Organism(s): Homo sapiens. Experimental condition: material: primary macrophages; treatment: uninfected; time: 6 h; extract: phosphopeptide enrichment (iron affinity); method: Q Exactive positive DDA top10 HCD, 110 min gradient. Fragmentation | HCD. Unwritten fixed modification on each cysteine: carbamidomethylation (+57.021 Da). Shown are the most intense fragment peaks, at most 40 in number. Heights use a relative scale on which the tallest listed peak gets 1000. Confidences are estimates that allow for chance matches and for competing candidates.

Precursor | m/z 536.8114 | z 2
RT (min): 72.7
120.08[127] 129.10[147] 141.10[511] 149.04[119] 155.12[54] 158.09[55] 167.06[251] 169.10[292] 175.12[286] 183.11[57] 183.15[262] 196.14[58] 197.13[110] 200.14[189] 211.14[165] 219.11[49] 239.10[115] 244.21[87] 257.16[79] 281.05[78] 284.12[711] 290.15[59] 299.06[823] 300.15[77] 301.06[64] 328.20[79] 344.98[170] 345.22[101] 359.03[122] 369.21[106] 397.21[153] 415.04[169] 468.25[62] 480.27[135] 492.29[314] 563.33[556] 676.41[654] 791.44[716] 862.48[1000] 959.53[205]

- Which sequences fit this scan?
    LPADLAFAVR (prob. 99%)

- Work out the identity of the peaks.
  F immonium at 120.08, PA-CO internal at 141.10, y1-NH3+ at 158.09, PA internal at 169.10, y1+ at 175.12, a2+ at 183.15, b2+ at 211.14, AF internal at 219.11, y2-NH3+ at 257.16, PAD internal at 284.12, AFA internal at 290.15, ADL internal at 300.15, y3-NH3+ at 328.20, y3+ at 345.22, a4+ at 369.21, b4+ at 397.21, PADLA internal at 468.25, y9++ at 480.27, y4+ at 492.29, y5+ at 563.33, y6+ at 676.41, y7+ at 791.44, y8+ at 862.48, y9+ at 959.53

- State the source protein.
  Long-chain fatty acid transport protein 3 (SLC27A3, Q5K4L6), residues 29 to 38.